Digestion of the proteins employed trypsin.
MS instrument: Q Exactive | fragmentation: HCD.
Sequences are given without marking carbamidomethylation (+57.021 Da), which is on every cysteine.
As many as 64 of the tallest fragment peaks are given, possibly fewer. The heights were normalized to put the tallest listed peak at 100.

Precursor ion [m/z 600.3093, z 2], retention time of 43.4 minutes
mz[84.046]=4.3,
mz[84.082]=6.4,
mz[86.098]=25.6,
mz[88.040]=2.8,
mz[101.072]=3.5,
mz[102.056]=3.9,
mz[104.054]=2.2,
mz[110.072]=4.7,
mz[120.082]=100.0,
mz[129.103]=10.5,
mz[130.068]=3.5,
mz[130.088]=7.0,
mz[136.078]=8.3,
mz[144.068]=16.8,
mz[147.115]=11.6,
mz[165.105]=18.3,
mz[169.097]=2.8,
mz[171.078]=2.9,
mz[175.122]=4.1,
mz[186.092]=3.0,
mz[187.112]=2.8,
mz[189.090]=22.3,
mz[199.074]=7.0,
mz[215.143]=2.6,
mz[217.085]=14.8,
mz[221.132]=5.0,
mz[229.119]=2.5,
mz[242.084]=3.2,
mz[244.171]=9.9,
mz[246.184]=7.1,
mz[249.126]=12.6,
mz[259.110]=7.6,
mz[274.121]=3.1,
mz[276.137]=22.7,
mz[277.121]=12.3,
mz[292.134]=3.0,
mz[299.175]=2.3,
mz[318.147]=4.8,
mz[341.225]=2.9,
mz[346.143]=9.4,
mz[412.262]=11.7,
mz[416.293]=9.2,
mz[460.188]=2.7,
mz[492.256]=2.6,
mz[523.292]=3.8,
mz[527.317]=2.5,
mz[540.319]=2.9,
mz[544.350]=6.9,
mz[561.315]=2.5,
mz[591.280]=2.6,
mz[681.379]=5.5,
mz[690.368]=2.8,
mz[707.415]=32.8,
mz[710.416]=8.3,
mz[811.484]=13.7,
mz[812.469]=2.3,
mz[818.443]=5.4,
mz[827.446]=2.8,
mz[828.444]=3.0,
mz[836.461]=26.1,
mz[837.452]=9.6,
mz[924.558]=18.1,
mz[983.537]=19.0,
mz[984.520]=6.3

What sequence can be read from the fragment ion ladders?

Precursor m/z 600.3093 at 2+ works out to 1198.604 Da neutral mass.

The y-ion series, read from the C-terminus, with a start of 19.018 (water plus a proton):
y1 147.115: +128.097 = K
y2 246.184: +99.069 = V
y4 416.293: +170.109 = tentatively A + V, or G + L/I, order unknown
y5 544.350: +128.057 = Q
y6 707.415: +163.065 = Y
y7 836.461: +129.046 = E
y8 983.537: +147.076 = F
Interval from the last y ion to the full peptide (MH+): 216.07 = tentatively D + T, or E + S, order unknown

Reading, N- to C-terminus: [gap 216.07]FEYQ[gap 170.109]VK (unresolved stretches are given as masses).

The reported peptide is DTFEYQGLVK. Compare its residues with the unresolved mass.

DT accounts for the 216.07 gap (calc. 216.075).
GL accounts for the 170.109 gap (calc. 170.106).
Its calculated mass is 1198.587 Da, and the precursor gives 1198.604.

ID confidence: near certain, 99%
Peak assignments: 84.046 (imm(E-18)); 84.082 (imm(K-17)); 86.098 (imm(L/I)); 88.040 (a1); 101.072 (imm(Q)); 102.056 (imm(E)); 120.082 (imm(F)); 129.103 (y1-18); 130.088 (y1-17); 136.078 (imm(Y)); 147.115 (y1); 189.090 (a2); 199.074 (b2-18); 217.085 (b2); 221.132 (internal TF-28); 246.184 (y2); 249.126 (internal TF); 259.110 (internal FE-18); 277.121 (internal FE); 292.134 (internal YQ); 299.175 (internal QGL); 346.143 (b3-18); 416.293 (y4); 527.317 (y5-17); 544.350 (y5); 707.415 (y6); 818.443 (y7-18); 836.461 (y7); 983.537 (y8)